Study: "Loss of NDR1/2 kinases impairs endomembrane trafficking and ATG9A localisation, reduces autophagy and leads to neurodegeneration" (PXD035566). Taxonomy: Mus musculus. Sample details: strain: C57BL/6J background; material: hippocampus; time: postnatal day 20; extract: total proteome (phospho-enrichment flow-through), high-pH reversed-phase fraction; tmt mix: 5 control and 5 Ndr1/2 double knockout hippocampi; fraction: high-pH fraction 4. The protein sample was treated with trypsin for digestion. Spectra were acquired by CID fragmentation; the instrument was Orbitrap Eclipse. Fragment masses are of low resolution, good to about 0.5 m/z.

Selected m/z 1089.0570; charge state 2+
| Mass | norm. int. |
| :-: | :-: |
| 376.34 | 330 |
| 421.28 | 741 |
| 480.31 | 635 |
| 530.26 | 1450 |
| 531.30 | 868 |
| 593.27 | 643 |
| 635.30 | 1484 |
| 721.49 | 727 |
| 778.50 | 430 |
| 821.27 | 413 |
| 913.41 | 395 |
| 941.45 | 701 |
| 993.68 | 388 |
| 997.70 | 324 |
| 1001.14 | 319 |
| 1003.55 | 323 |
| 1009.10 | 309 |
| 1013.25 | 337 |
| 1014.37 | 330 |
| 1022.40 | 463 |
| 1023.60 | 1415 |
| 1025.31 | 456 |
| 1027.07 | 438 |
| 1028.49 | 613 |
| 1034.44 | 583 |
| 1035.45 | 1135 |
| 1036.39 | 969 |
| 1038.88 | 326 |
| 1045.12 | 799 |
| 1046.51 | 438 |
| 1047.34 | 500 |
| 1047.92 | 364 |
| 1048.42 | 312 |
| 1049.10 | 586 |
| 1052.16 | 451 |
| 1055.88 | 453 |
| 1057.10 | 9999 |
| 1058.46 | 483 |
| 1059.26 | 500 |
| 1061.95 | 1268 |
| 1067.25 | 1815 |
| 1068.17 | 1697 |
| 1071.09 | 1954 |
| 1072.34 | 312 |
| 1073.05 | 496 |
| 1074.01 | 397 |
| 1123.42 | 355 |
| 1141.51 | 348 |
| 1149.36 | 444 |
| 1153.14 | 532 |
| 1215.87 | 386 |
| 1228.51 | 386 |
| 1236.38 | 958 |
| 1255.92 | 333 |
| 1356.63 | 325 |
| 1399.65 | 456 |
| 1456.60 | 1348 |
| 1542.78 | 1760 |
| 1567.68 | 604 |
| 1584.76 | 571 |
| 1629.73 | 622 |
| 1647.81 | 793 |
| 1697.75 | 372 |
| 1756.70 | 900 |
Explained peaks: 421.28 [y3], 480.31 [b2], 593.27 [b3], 635.30 [y5], 721.49 [b4], 778.50 [b5], 821.27 [y7], 913.41 [a6], 941.45 [b6], 1028.49 [b7], 1123.42 [b8-H2O], 1141.51 [b8], 1228.51 [b9], 1236.38 [y11], 1356.63 [b10], 1456.60 [y13], 1542.78 [b12], 1567.68 [y14-NH3], 1584.76 [y14], 1697.75 [y15], 1756.70 [b14]
Proposed sequence: [+229.1629]-SYIQGYSLSQADVDVFR
Certainty: confident, 99%
Precursor mass error: -0.4 ppm
Intensity explained: 28%
Protein: Cysteine--tRNA ligase, cytoplasmic (Cars1, Q9ER72)
Taxon: Mus musculus
Observed mass: 2176.099 Da
Residues whose order the peaks leave open: S1-Y2, A11-D12, V13-D14, V15-R17